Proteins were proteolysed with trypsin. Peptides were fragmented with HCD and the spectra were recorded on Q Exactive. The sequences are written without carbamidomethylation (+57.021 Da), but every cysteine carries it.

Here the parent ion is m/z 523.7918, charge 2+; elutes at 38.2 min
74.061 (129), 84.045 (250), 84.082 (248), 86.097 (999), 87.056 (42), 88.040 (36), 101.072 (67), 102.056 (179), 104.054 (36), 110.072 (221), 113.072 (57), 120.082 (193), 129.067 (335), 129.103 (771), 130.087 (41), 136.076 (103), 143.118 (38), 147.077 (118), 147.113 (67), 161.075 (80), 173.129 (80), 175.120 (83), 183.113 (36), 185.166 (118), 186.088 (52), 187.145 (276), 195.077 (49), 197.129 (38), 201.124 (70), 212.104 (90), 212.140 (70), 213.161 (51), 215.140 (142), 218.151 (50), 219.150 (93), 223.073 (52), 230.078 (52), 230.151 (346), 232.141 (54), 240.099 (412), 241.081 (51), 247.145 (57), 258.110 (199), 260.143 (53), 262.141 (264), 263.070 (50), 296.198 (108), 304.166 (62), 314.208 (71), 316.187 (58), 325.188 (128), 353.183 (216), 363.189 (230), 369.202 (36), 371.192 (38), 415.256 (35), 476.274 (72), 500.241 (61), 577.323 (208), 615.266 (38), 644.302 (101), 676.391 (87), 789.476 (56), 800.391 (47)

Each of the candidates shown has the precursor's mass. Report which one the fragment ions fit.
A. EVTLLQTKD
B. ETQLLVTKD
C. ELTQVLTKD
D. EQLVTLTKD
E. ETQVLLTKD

D (EQLVTLTKD). Matched ions (b and y): 2 for A, 2 for B, 3 for C, 8 for D and 3 for E.

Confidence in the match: confident
Fragment ions: 262.141 [y2]; 363.189 [y3]; 476.274 [y4]; 577.323 [y5]; 676.391 [y6]; 789.476 [y7]; 258.110 [b2]; 371.192 [b3]; 240.099 [b2-H2O]; 241.081 [b2-NH3]; 353.183 [b3-H2O]; 102.056 [a1]; 296.198 [internal-LVT-H2O]; 314.208 [internal-LVT]; 316.187 [internal-TLT]; 415.256 [internal-VTLT]; 74.061 [imm(T)]; 84.045 [imm(E-H2O)]; 84.082 [imm(K-NH3)]; 86.097 [imm(L/I)]; 88.040 [imm(D)]; 101.072 [imm(Q)]